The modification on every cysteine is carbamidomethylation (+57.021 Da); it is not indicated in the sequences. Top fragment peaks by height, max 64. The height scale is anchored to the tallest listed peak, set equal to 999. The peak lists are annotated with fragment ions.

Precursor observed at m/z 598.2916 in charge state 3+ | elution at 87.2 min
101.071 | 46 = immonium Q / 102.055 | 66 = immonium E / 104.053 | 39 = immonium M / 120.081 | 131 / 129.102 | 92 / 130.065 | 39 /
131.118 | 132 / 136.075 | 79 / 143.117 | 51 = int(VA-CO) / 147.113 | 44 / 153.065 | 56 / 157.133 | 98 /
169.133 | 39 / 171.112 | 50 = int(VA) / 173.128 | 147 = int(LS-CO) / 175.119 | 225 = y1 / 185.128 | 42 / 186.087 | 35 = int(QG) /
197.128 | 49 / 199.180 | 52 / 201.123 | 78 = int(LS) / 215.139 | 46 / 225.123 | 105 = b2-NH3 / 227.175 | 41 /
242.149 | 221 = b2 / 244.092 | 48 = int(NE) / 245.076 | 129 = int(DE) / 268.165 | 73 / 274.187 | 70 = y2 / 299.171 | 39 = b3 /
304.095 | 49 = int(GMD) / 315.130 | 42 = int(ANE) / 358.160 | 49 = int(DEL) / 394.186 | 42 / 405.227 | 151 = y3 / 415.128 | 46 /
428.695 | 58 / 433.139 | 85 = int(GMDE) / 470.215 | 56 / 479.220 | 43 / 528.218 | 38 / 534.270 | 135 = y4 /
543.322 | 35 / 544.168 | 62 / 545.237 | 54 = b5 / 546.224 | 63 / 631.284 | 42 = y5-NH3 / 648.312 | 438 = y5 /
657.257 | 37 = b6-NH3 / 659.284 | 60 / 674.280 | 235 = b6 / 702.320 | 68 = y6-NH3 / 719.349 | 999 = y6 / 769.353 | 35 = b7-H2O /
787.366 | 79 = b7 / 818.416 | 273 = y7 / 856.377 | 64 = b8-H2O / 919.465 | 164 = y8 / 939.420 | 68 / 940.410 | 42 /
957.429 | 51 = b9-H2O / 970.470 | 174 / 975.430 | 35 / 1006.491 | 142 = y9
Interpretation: LQGMDELSTVANEMVR, probability 99%
Bond coverage: 13 of 15; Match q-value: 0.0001; Organism: Marchantia polymorpha; Measured neutral mass: 1791.853 Da; Order not shown by the fragments: L1-Q2, M4-D5

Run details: The material is from Marchantia polymorpha. Conditions of this sample: run type: fraction series; material: thallus with rhizoids; pooled conditions: Tak-1, Tak-2, Mpfer-1, Mpmri-1; extract: strong cation exchange fractionation; fraction: SCX fraction 7. The proteins underwent trypsin digestion. Recorded with HCD fragmentation (instrument: Q Exactive Plus).